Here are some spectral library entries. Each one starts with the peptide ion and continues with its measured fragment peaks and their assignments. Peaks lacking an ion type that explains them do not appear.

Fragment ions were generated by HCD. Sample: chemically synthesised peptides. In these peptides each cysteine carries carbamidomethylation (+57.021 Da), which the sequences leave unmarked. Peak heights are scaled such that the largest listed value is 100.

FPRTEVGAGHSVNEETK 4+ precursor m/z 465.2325
BEGIN PEAKS
110.0714 2.7 <immonium H>
120.0808 42.8 <immonium F>
129.1023 6.1 <y1-H2O>
147.1127 3.8 <y1>
248.1602 8.5 <y2>
316.1633 6.1 <b5^2>
365.6966 2.6 <b6^2>
428.4656 3.8 <y16^4>
428.7170 2.2 <y16^4 iso1>
460.7301 5.4 <parent-H2O^4>
460.9809 4.5 <parent-NH3^4>
472.2277 3.6 <y8^2>
484.2508 3.4 <int PRTE>
500.7377 4.8 <y9^2>
536.2557 2.8 <y10^2>
538.6013 6.5 <y15^3>
555.7609 4.1 <y11-H2O^2>
564.7675 35.5 <y11^2>
570.9514 100.0 <y16^3>
614.2997 6.5 <y12^2>
620.2861 5.0 <y5>
631.3195 15.4 <b5>
676.8384 2.9 <b13^2>
719.3570 2.9 <y6>
741.3615 3.3 <b14^2>
806.3883 7.9 <y7>
END PEAKS
Confidence: 99%